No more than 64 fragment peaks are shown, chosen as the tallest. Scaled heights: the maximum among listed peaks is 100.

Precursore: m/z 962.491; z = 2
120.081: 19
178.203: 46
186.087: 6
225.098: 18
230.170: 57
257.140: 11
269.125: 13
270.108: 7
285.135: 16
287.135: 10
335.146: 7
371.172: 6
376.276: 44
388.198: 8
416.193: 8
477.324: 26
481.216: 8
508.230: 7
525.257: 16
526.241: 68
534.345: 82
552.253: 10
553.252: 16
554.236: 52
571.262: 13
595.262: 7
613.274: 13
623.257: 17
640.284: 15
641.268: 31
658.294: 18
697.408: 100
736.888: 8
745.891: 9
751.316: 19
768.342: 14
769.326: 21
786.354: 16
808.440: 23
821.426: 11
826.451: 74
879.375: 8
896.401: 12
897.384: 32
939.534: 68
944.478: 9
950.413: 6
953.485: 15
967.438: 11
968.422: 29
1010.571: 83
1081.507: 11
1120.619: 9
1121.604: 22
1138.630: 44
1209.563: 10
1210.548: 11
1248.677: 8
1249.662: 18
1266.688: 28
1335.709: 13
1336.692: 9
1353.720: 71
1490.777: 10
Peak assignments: 376.276 [y_1], 477.324 [y_2], 534.345 [y_3], 697.408 [y_4], 826.451 [y_5], 939.534 [y_6], 1010.571 [y_7], 1138.630 [y_8], 1266.688 [y_9], 1353.720 [y_10], 1490.777 [y_11], 745.891 [y_11²⁺], 186.087 [b_2], 287.135 [b_3], 571.262 [b_5], 658.294 [b_6], 786.354 [b_7], 808.440 [y_5-H2O], 1120.619 [y_8-H2O], 1121.604 [y_8-NH3], 1248.677 [y_9-H2O], 1249.662 [y_9-NH3], 1335.709 [y_10-H2O], 1336.692 [y_10-NH3], 736.888 [y_11-H2O²⁺], 269.125 [b_3-H2O], 270.108 [b_3-NH3], 416.193 [b_4-H2O], 553.252 [b_5-H2O], 554.236 [b_5-NH3], 640.284 [b_6-H2O], 641.268 [b_6-NH3], 768.342 [b_7-H2O], 769.326 [b_7-NH3], 896.401 [b_8-H2O], 897.384 [b_8-NH3], 967.438 [b_9-H2O], 968.422 [b_9-NH3], 1081.507 [b_10-NH3], 1209.563 [b_11-H2O], 1210.548 [b_11-NH3], 953.485 [precursor-H2O²⁺], 225.098 [internal HS], 257.140 [internal FH-CO], 285.135 [internal FH], 481.216 [internal HSQQ], 120.081 [F immonium], 230.170 [intact tag]
Top hit: QGTFHSQQALEYGTK(tmt)
Probability correct: 99%
Monoisotopic mass: 1922.9689 Da | Intensity explained: 83% | Protein match: Succinate--CoA ligase [ADP/GDP-forming] subunit alpha, mitochondrial (Suclg1, Q9WUM5) | Measured neutral mass: 1922.967 Da | Order taken from the database: Q1-G2

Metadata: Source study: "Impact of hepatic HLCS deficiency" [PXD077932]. Sampled organism(s): Mus musculus. Recorded for this sample: run type: fraction series; material: liver; genotype: Hlcs floxed; time: 24 h fasted; tmt mix: eGFP-injected control and iCre-injected Hlcs liver knockout; fraction: 22. For digestion, trypsin was used. Mass spectrometer: Orbitrap Fusion Lumos. Fragmentation method: HCD.